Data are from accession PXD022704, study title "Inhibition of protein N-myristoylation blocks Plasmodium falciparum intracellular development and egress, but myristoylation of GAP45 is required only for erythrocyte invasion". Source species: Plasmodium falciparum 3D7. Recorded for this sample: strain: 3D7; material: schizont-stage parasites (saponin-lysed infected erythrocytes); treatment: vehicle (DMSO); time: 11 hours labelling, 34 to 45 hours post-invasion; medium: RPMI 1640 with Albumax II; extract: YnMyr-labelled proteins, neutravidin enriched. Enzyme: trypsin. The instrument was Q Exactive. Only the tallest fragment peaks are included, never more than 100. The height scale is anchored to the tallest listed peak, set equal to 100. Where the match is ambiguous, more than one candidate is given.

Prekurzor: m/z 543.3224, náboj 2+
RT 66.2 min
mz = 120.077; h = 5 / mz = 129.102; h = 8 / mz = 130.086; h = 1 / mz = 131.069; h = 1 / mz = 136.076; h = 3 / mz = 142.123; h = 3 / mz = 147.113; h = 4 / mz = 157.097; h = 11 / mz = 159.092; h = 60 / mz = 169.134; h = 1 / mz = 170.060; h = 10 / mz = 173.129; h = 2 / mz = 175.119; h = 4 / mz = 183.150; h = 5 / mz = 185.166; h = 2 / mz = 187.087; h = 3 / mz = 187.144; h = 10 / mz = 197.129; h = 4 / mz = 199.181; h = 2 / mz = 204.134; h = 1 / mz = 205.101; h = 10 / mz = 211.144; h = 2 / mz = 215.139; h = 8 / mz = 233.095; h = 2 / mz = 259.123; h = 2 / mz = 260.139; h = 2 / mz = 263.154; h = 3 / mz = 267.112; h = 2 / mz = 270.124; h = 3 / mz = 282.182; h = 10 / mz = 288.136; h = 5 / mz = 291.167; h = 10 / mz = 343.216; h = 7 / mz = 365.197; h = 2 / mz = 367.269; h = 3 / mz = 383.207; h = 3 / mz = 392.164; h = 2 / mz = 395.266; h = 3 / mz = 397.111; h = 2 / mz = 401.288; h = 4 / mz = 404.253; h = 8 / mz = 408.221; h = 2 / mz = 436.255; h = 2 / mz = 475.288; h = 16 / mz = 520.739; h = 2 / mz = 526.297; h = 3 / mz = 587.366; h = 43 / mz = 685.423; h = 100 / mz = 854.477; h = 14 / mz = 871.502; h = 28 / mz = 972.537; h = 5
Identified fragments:
- 147.113: y1
- 204.134: y2
- 291.167: y3
- 404.253: y4
- 475.288: y5
- 685.423: y7
- 343.216: y7++
- 871.502: y8
- 436.255: y8++
- 215.139: b2
- 129.102: y1-H2O
- 130.086: y1-NH3
- 854.477: y8-NH3
- 197.129: b2-H2O
- 383.207: b3-H2O
- 187.144: a2
- 183.150: PI-CO internal
- 211.144: PI internal
- 260.139: TW-CO internal
- 270.124: TW-H2O internal
- 282.182: PIA internal
- 288.136: TW internal
- 395.266: PIAL internal
- 159.092: Imm-W
Leading candidate: ITWPIALSGK (very strong)
Calculated monoisotopic mass: 1084.6281 Da
Precursor mass error: +2.0 ppm
Intensity explained: 70%
Bond coverage: 7 of 9
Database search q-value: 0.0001
Species: Plasmodium falciparum
Measured neutral mass: 1084.630 Da